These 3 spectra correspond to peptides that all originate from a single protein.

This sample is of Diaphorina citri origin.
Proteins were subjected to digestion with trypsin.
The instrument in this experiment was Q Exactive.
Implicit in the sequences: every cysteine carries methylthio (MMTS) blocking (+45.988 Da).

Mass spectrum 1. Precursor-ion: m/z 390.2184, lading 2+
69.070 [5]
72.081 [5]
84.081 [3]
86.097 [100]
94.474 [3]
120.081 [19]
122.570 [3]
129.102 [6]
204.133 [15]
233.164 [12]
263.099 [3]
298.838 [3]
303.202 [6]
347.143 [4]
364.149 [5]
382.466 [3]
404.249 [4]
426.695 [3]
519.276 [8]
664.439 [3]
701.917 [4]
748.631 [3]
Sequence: IFDTVGK
Probability: 0.99
Fragment matches:
m/z 72.081: imm(V)
m/z 84.081: imm(K-NH3)
m/z 86.097: imm(L/I)
m/z 120.081: imm(F)
m/z 129.102: y1-H2O
m/z 204.133: y2
m/z 233.164: a2
m/z 303.202: y3
m/z 364.149: internal FDT
m/z 404.249: y4
m/z 519.276: y5

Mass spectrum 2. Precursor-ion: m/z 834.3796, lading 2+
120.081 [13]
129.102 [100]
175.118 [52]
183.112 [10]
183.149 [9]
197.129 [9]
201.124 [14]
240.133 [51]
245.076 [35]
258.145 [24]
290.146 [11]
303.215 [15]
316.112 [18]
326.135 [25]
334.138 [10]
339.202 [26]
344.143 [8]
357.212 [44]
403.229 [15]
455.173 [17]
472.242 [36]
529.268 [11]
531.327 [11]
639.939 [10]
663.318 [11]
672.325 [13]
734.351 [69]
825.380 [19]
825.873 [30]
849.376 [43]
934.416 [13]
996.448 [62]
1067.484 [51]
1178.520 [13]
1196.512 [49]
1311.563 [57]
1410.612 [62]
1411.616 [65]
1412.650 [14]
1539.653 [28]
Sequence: KEVDEAFDAMEIDR
Probability: 0.99
Fragment matches:
m/z 120.081: imm(F)
m/z 175.118: y1
m/z 240.133: b2-H2O
m/z 245.076: internal DE
m/z 258.145: b2
m/z 290.146: y2
m/z 316.112: internal DEA
m/z 326.135: internal EVD-H2O
m/z 334.138: internal AFD
m/z 339.202: b3-H2O
m/z 344.143: internal EVD
m/z 357.212: b3
m/z 403.229: y3
m/z 472.242: b4
m/z 663.318: y5
m/z 672.325: b6
m/z 734.351: y6
m/z 825.380: p-H2O^2+
m/z 825.873: p-NH3^2+
m/z 849.376: y7
m/z 934.416: b8
m/z 996.448: y8
m/z 1067.484: y9
m/z 1178.520: y10-H2O
m/z 1196.512: y10
m/z 1311.563: y11
m/z 1410.612: y12
m/z 1411.616: y12 13C
m/z 1539.653: y13

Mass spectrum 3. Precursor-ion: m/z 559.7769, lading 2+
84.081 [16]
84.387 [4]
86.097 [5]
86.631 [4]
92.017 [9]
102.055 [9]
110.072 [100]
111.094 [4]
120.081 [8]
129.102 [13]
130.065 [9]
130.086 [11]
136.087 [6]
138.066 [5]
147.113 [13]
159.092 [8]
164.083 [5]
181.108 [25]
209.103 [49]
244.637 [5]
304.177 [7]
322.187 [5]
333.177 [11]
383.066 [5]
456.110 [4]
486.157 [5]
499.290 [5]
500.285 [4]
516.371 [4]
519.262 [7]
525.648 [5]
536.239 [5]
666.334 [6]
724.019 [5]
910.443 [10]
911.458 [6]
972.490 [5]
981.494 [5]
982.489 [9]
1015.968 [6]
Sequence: HALMFWGEK
Probability: 0.99
Fragment matches:
m/z 84.081: imm(K-NH3)
m/z 86.097: imm(L/I)
m/z 102.055: imm(E)
m/z 110.072: imm(H)
m/z 120.081: imm(F)
m/z 129.102: y1-H2O
m/z 130.086: y1-NH3
m/z 147.113: y1
m/z 159.092: imm(W)
m/z 181.108: a2
m/z 209.103: b2
m/z 304.177: b3-H2O
m/z 322.187: b3
m/z 333.177: y3
m/z 519.262: y4
m/z 666.334: y5
m/z 910.443: y7
m/z 981.494: y8

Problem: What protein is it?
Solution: Myosin regulatory light chain 2 (LOC103515034, A0A3Q0J580).

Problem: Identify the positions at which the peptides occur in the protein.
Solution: IFDTVGK (17-23), HALMFWGEK (85-93), KEVDEAFDAMEIDR (97-110).

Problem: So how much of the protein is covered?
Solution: Sequence coverage: 30/131 residues, 23%.